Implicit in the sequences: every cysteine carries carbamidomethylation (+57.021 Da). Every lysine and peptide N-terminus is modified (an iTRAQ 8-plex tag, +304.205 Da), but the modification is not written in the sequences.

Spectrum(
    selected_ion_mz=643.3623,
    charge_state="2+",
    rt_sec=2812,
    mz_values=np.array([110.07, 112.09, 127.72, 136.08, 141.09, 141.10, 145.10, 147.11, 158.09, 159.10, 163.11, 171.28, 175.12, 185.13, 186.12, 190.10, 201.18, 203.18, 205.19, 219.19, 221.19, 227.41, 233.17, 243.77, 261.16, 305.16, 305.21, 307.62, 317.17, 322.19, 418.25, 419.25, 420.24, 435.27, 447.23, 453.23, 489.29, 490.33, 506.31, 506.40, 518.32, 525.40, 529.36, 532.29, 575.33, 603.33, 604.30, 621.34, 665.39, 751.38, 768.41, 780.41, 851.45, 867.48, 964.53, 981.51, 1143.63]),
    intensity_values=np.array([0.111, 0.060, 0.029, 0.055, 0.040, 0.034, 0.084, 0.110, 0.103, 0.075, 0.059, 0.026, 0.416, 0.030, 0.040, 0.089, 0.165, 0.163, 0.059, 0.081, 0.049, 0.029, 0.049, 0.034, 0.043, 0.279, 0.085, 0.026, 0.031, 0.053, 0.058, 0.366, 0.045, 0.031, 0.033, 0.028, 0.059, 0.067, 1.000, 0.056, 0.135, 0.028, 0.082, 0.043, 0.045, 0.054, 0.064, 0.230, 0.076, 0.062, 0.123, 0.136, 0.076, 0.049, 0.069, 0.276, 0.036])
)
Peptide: NVFN(+0.98)ALFR
Probability: 0.99
Mods: deamidation on N4; Formula: C53[13C]7H92N15[15N]O15; Precursor mass error: -2.5 ppm; Backbone bonds with an ion: 7 of 7; Measured neutral mass: 1284.710 Da
Peaks accounted for: 112.09 = immonium R-NH3, 158.09 = y1-NH3+, 175.12 = y1+, 185.13 = AL internal, 233.17 = LF-CO internal, 261.16 = LF internal, 305.16 = y2-NH3+, 322.19 = y2+, 418.25 = y3-NH3+, 419.25 = b1+, 435.27 = y3+, 447.23 = FN(+0.98)AL internal, 489.29 = y4-NH3+, 490.33 = a2+, 506.31 = y4+, 518.32 = b2+, 604.30 = y5-NH3+, 621.34 = y5+, 665.39 = b3+, 751.38 = y6-NH3+, 768.41 = y6+, 780.41 = b4+, 851.45 = b5+, 867.48 = y7+, 964.53 = b6+

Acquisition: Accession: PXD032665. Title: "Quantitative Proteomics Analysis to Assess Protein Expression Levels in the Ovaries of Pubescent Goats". This sample is of Capra hircus origin. Digest: trypsin. The instrument was Q Exactive HF.